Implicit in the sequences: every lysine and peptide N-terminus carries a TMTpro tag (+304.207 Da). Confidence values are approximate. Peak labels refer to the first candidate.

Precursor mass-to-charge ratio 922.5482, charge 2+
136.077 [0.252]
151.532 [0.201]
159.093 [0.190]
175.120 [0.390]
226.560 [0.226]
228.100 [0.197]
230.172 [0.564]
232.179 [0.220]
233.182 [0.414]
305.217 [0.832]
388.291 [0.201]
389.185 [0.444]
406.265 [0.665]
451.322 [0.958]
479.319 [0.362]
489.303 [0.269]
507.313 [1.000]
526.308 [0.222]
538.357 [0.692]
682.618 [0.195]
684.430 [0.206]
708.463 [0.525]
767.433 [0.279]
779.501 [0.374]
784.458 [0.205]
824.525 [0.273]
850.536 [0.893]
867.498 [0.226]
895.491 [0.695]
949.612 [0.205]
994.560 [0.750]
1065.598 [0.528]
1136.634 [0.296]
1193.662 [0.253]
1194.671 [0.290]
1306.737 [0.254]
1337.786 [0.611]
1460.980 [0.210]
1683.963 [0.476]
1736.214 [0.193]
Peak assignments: 451.322 y1 +K, 538.357 y2 +S, 708.463 y4 +GI, 779.501 y5 +A, 850.536 y6 +A, 949.612 y7 +V, 1337.786 y10 +PYQ, 406.265 b1 +T, 507.313 b2 +T, 767.433 b4 +PY, 895.491 b5 +Q, 994.560 b6 +V, 1065.598 b7 +A, 1136.634 b8 +A, 1193.662 b9 +G, 1306.737 b10 +I, 489.303 b2-H2O, 479.319 a2, 867.498 a5, 389.185 PYQ internal, 136.077 immonium Y, 305.217 tag ion, 1194.671 b9 iso1
Proposed sequence: TTPYQVAAGISK (prob. 99%)
Modifications: only the fixed ones; Chemical formula: C71[13C]14H140N16[15N]4O24; Bond coverage: 10 of 11; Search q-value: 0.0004; Protein match: Threonine--tRNA ligase 2, cytoplasmic (Tars3, Q8BLY2); Protein's organism: Mus musculus; Residues whose order the peaks leave open: P3-Y4

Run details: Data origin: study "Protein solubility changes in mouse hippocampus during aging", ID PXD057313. Species of origin: Mus musculus. Conditions of this sample: run type: fraction series; material: hippocampus; fraction: 7. Proteins were digested with trypsin. Fragmentation by HCD; spectra measured on Orbitrap Exploris 480.